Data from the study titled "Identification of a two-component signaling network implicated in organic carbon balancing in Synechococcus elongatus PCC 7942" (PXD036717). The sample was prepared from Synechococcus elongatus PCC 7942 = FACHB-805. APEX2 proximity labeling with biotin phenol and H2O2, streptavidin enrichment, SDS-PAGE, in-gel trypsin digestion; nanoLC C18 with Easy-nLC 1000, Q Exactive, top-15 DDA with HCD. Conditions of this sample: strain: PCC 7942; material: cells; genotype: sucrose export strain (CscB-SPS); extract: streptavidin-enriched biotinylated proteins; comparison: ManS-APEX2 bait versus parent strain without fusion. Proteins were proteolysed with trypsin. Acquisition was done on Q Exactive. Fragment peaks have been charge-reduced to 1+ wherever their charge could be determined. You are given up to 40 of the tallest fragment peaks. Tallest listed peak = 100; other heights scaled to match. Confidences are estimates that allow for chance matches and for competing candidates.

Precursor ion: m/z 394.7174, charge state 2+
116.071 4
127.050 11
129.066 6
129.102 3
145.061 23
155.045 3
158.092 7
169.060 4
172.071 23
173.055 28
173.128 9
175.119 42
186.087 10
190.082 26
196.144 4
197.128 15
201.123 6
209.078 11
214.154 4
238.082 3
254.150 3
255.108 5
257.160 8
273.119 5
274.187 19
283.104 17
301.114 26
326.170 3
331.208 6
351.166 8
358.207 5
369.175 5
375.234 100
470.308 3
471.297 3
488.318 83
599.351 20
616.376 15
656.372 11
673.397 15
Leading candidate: N(deam)GQITVR
Probability correct: 99%
Not ruled out: none
Theoretical neutral mass: 787.4188 Da | Matched intensity: 76% | Bond coverage: 6 of 6 | Order not shown by the fragments: none
Peak identities:
116.071 4 ?
127.050 11 ?
129.066 6 ?
129.102 3 ?
145.061 23 a2
155.045 3 b2-H2O
158.092 7 y1-NH3
169.060 4 ?
172.071 23 ?
173.055 28 b2
173.128 9 internal TV-CO
175.119 42 y1
186.087 10 internal GQ
190.082 26 ?
196.144 4 ?
197.128 15 ?
201.123 6 internal TV
209.078 11 ?
214.154 4 ?
238.082 3 ?
254.150 3 ?
255.108 5 ?
257.160 8 y2-NH3
273.119 5 a3
274.187 19 y2
283.104 17 b3-H2O
301.114 26 b3
326.170 3 ?
331.208 6 ?
351.166 8 ?
358.207 5 y3-NH3
369.175 5 ?
375.234 100 y3
470.308 3 y4-H2O
471.297 3 ?
488.318 83 y4
599.351 20 y5-NH3
616.376 15 y5
656.372 11 y6-NH3
673.397 15 y6